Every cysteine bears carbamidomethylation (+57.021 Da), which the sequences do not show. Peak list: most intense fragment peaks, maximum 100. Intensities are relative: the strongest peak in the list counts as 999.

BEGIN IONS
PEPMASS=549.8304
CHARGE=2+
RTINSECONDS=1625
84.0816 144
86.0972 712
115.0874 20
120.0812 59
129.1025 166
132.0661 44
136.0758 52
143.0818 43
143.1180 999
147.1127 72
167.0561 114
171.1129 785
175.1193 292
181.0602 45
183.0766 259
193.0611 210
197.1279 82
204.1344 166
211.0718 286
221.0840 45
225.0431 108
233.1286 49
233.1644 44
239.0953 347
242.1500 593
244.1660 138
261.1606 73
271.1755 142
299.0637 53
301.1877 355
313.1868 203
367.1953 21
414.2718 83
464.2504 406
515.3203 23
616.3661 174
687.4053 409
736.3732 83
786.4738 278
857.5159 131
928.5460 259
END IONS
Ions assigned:
- y1 +K, 147.1127
- y2 +P, 244.1660
- y3 +G, 301.1877
- y4 +L, 414.2718
- y5 +T, 515.3203
- y6 +T, 616.3661
- y7 +A, 687.4053
- y8 +V, 786.4738
- y9 +A, 857.5159
- y10 +A, 928.5460
- b2 +AV, 171.1129
- b3 +A, 242.1500
- b4 +A, 313.1868
- y1-18, 129.1025
- a2, 143.1180
- int AA-28, 115.0874
- int AA, 143.0818
- imm K-17, 84.0816
- imm L/I, 86.0972
Top hit: AVAAVATTLGPK, very strong, 99%
PTMs: none
Chemical formula: C49H87N13O15
Error: +1.6 ppm
Explained intensity: 65%
Observed mass: 1097.646 Da

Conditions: Source organism: Leishmania mexicana MHOM/GT/2001/U1103. The study defines the protein composition of the Leishmania mexicana promastigote flagellum. Promastigotes were deflagellated by calcium shock and mechanical shearing; isolated flagella and deflagellated cell bodies were each split into detergent-soluble and detergent-insoluble fractions, and the four fractions were compared by label-free spectral index quantitation (SINQ) to find proteins enriched in each. Conditions of this sample: run type: fraction series; time: promastigote stage; material: deflagellated cell bodies; extract: detergent-soluble (1% octylglucoside supernatant); fraction: gel slice 3. Enzymatic digestion was performed using trypsin. Note that the instrument was Q Exactive.